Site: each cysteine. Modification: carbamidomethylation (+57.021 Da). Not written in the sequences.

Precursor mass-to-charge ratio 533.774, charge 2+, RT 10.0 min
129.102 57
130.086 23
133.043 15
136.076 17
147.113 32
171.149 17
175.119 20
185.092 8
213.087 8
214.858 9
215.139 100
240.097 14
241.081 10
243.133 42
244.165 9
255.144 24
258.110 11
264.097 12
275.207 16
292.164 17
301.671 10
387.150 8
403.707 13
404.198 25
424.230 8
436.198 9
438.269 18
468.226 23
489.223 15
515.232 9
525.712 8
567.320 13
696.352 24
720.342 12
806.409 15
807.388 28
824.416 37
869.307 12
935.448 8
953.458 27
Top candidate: LEQEEYKK (confident, 99%)
Intensity explained: 73%
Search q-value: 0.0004
Neutral mass: 1065.533 Da
Cleavage: one end was not made by the enzyme
Stretches of unproven order: none
Peak labels:
y1-H2O+ 129.102
y1-NH3+ 130.086
imm Y 136.076
y1+ 147.113
a2+ 215.139
internal EQ-H2O 240.097
b2+ 243.133
internal EQ 258.110
y2+ 275.207
internal YK 292.164
internal EQE 387.150
y6-H2O++ 403.707
y6-NH3++ 404.198
y3+ 438.269
y7-H2O++ 468.226
y4+ 567.320
y5+ 696.352
y6-H2O+ 806.409
y6-NH3+ 807.388
y6+ 824.416
y7-H2O+ 935.448
y7+ 953.458

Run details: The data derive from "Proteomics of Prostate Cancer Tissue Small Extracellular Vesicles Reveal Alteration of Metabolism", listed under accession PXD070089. The sample derives from Mus musculus. Sample details: material: prostate tissue small extracellular vesicles; extract: ultracentrifugation with iodixanol density cushion. Protein digestion was performed with trypsin. How were the spectra acquired? On Q Exactive HF, using HCD.